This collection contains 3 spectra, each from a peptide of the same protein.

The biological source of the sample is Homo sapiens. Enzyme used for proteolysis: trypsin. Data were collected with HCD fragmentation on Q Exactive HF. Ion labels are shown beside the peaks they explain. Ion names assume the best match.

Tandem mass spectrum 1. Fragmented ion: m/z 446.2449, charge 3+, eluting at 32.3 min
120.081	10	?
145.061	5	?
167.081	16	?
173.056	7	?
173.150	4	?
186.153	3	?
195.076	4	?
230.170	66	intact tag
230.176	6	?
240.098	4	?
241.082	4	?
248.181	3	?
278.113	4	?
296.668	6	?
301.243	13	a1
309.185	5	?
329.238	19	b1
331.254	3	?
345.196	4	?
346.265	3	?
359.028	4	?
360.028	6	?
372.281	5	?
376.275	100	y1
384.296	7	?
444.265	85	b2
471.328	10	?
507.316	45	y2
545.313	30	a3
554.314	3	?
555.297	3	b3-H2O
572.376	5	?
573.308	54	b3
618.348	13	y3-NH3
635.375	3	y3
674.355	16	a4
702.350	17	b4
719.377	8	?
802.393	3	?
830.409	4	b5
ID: [+229.1629]-VDEEQMK[+229.1629] - high, 99%

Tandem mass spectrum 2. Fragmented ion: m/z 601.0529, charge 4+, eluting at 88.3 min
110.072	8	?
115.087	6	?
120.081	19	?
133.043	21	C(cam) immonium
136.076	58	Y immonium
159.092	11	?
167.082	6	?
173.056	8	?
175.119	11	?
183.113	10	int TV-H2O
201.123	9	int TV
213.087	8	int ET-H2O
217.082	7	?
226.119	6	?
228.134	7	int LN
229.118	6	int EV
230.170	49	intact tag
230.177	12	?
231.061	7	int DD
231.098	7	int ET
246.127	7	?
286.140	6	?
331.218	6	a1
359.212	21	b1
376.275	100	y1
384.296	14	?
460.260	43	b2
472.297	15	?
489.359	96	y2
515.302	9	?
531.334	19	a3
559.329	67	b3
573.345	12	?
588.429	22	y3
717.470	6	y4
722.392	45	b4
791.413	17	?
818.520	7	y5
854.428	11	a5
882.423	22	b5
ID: [+229.1629]-ETVYC[+57.0215]LNDDDETEVLK[+229.1629] - high, 99%

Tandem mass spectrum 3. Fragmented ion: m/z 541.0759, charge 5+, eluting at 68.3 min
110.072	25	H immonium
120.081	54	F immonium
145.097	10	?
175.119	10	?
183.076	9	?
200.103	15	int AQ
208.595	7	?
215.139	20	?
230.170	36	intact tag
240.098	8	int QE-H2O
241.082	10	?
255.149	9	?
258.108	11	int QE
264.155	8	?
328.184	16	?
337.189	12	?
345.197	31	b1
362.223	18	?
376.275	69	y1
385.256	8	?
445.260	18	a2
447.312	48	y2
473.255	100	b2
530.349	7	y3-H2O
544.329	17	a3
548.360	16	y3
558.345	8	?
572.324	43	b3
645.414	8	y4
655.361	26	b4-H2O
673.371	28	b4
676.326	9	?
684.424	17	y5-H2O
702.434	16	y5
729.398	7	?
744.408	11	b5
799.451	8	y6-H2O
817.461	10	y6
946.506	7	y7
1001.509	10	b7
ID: [+229.1629]-DQVTAQEIFQDNHEDGPTAK[+229.1629] - high, 99%

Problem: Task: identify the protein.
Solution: X-ray repair cross-complementing protein 5 (XRCC5, P13010).

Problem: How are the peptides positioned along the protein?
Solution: ETVYCLNDDDETEVLK (292-307), VDEEQMK (326-332), DQVTAQEIFQDNHEDGPTAK (546-565).

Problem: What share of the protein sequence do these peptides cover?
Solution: 6% of the sequence (43 out of 732 residues).